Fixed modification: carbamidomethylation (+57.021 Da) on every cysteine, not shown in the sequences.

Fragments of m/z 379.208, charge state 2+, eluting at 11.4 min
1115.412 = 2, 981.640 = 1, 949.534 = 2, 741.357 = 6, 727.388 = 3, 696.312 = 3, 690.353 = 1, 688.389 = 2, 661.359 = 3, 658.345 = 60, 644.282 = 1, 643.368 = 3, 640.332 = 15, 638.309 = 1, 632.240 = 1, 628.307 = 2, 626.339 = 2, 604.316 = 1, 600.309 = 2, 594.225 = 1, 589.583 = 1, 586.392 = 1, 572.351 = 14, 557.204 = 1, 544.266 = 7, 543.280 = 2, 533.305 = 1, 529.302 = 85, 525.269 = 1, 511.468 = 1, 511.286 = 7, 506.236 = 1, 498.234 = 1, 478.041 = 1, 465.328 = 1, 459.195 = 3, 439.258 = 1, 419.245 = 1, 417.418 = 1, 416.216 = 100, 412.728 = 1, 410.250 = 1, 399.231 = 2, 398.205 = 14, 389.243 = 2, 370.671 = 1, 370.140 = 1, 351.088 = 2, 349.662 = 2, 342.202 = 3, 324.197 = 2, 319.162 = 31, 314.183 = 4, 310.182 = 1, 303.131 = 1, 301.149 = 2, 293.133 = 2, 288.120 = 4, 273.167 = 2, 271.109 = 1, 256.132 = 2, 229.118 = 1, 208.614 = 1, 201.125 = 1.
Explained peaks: 416.216 [y4], 529.302 [y5], 229.118 [b2], 342.202 [b3], 543.280 [b5], 398.205 [y4-H2O], 511.286 [y5-H2O], 324.197 [b3-H2O], 525.269 [b5-H2O], 201.125 [a2]
Top candidate: DLLNSVP
Estimated probability: 65%

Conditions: Digestion was done with trypsin. Mass spectrometer used: timsTOF Pro.